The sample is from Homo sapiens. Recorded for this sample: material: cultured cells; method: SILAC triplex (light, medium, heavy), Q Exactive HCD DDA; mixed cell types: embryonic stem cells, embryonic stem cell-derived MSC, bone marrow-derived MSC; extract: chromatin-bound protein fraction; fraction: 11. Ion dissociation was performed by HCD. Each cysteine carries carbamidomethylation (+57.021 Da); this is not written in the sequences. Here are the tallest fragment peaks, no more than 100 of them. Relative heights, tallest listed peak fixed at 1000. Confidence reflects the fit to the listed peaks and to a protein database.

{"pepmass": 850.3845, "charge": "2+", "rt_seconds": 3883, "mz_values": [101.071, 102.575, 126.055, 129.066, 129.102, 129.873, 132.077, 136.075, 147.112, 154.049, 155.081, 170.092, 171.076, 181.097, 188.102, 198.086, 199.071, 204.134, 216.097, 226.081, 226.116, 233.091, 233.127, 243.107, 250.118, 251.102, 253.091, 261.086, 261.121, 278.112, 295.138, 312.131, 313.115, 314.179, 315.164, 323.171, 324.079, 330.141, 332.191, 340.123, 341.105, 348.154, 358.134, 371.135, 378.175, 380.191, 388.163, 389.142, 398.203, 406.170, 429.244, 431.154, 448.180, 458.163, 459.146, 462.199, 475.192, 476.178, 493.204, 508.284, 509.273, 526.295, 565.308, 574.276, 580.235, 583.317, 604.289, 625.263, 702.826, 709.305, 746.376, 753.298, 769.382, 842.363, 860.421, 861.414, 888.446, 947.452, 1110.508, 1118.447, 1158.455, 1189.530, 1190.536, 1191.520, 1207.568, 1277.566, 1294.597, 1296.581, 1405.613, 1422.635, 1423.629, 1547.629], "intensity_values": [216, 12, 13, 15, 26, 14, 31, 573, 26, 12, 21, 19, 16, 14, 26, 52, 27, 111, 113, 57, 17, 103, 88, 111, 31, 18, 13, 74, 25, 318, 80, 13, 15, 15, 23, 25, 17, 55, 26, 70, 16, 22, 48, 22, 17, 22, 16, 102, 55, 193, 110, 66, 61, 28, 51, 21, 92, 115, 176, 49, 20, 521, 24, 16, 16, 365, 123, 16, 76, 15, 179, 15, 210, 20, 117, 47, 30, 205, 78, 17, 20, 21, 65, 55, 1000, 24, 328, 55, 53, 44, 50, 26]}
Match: YNQSPYSNYGPPQGK (confidence 0.99)
Molecular formula: C76H106N20O25; Mass error: -5.5 ppm; Protein's organism: Homo sapiens; Observed mass: 1698.754 Da
Annotation:
- 1207.568: y11
- 136.075: imm. Y
- 526.295: y5
- 583.317: y6
- 1294.597: y12
- 278.112: b2
- 101.071: imm. Q
- 947.452: y9
- 406.170: b3
- 746.376: y7
- 493.204: b4
- 604.289: y11(2+)
- 860.421: y8
- 476.178: b4-NH3
- 216.097: int(QS)
- 243.107: int(NQ)
- 204.134: y2
- 429.244: y4
- 233.091: int(YS-H2O)
- 389.142: b3-NH3
- 475.192: b4-H2O
- 233.127: int(PY-CO)
- 1110.508: y10
- 702.826: y13-H2O(2+)
- 261.086: b2-NH3
- 1190.536: y11-NH3
- 330.141: int(NQS)
- 198.086: int(QS-H2O)
- 250.118: a2
- 147.112: y1
- 332.191: y3
- 129.102: y1-H2O
- 188.102: int(QS-CO)
- 323.171: int(PPQ)
- 261.121: int(PY)
- 1277.566: y12-NH3
- 315.164: y3-NH3
- 348.154: int(SPY)
- 380.191: int(GPPQ)
- 155.081: int(GP)
- 462.199: int(PYSN)
- 509.273: y5-NH3
- 251.102: int(YS)
- 226.116: int(PQ)
- 378.175: a3
- 388.163: b3-H2O
- 314.179: y3-H2O
- 312.131: int(NQS-H2O)